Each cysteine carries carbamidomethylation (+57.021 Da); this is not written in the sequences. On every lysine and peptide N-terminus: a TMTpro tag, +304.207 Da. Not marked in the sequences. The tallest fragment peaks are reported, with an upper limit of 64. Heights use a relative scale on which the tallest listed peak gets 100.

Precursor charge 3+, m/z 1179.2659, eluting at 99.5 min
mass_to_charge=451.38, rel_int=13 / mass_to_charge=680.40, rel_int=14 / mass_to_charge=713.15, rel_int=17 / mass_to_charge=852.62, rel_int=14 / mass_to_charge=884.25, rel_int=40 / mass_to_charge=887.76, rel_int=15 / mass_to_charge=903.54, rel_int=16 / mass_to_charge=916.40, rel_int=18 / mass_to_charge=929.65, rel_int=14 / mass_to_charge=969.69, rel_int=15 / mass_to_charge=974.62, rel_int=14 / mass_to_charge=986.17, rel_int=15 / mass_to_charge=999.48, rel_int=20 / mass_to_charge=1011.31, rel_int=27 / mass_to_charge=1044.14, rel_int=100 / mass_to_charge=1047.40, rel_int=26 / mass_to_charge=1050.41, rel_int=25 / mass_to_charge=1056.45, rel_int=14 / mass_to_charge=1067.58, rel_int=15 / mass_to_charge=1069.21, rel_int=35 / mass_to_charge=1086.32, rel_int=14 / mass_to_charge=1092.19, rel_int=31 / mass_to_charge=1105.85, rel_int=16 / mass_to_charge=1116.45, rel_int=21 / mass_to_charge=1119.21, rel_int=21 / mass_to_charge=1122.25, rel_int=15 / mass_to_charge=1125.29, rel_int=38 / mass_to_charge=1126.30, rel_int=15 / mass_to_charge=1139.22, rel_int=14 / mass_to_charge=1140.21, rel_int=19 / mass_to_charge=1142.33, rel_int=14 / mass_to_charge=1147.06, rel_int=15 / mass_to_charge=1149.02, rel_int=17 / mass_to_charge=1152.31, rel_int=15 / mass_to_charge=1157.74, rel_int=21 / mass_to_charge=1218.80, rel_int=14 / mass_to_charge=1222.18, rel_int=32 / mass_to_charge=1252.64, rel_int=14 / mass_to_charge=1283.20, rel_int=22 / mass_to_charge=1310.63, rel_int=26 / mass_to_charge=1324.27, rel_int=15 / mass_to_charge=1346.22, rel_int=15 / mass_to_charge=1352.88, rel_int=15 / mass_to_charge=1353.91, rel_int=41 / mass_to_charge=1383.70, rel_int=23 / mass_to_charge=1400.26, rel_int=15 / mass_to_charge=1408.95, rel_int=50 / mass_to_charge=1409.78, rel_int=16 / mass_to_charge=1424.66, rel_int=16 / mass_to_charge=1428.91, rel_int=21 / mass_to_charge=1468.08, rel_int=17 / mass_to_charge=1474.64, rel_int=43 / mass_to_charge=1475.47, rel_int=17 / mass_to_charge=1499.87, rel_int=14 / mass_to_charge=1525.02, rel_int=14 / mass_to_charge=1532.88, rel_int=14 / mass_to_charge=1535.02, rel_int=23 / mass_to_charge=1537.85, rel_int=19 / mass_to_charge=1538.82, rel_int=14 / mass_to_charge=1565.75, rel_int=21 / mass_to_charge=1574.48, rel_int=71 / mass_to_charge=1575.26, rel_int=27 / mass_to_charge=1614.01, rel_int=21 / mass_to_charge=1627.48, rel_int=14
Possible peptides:
- YPN(+0.98)KYESVIATLCENLDSLDEPEAR (35%)
Observed mass: 3534.776 Da
Ions assigned: {"b3": 680.40, "b9^2": 852.62, "y8": 916.40, "b12-H2O^2": 986.17, "b17^2": 1310.63, "b18^2": 1353.91, "y22^2": 1428.91, "b21^2": 1532.88, "y24^2": 1535.02}

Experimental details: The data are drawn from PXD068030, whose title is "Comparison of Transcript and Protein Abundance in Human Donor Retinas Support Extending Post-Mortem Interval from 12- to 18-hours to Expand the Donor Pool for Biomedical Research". The material is from Homo sapiens. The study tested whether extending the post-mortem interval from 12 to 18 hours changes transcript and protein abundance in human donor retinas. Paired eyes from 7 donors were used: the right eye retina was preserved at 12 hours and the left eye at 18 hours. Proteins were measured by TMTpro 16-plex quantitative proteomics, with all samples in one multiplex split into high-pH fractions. The sample: material: retina (macular punch inferior to fovea); mixed in multiplex: post-mortem interval 12 h and 18 h, 7 donors; fraction: high pH fraction 27% acetonitrile. The digesting enzyme was trypsin. The peptide ions were fragmented by CID; the mass spectrometer was Orbitrap Eclipse. MS2 resolution: low (0.5 m/z tolerance).